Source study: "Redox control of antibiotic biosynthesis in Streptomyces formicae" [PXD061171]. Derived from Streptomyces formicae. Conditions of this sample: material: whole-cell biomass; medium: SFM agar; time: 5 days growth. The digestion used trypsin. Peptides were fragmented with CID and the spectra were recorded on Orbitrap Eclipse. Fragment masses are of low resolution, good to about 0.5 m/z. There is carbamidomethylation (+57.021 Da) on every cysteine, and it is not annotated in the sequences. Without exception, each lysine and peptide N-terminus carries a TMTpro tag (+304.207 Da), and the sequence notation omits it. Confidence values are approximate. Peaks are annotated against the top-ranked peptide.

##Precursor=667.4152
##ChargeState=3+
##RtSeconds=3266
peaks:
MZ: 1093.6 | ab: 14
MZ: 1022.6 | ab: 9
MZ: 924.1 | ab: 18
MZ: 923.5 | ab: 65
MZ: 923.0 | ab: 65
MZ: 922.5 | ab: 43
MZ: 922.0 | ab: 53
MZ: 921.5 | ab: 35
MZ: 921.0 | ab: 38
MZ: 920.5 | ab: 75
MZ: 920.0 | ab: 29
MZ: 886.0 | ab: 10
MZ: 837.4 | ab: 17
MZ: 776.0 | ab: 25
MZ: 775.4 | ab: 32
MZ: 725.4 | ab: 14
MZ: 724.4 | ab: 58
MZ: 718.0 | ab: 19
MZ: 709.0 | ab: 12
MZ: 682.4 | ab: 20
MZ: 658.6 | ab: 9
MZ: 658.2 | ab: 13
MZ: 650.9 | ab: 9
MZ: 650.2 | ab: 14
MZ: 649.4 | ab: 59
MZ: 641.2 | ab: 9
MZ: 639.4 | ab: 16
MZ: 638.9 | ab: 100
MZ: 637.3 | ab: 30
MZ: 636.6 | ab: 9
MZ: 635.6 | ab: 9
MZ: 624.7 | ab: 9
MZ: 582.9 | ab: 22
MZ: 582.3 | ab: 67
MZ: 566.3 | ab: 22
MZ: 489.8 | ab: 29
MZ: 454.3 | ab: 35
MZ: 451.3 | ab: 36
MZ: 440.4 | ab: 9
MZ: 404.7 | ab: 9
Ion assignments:
* 451.3 = y1+ +K
* 566.3 = y2+ +D
* 637.3 = y3+ +A
* 724.4 = y4+ +S
* 837.4 = y5+ +I
* 1022.6 = y7+ +GQ
* 1093.6 = y8+ +A
* 404.7 = b2++ +KA
* 454.3 = b3++ +V
* 489.8 = b4++ +A
* 582.3 = b6++ +GQ
* 638.9 = b7++ +I
* 682.4 = b8++ +S
* 718.0 = b9++ +A
* 775.4 = b10++ +D
* 709.0 = b9-H2O++
* 725.4 = y4+ isotope
Top candidate: KAVAGQISADK (high, 99%)
Modified residues: only the fixed ones
Formula: C70[13C]21H157N17[15N]6O25
Explained intensity: 45%
Bonds covered: 8 of 10
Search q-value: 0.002
Protein: Putative lipoprotein (KY5_5078, A0A291QF03)
Position in protein: 98-108
Taxon: Streptomyces formicae
Measured neutral mass: 1999.224 Da
Peptide ends: one end was not made by the enzyme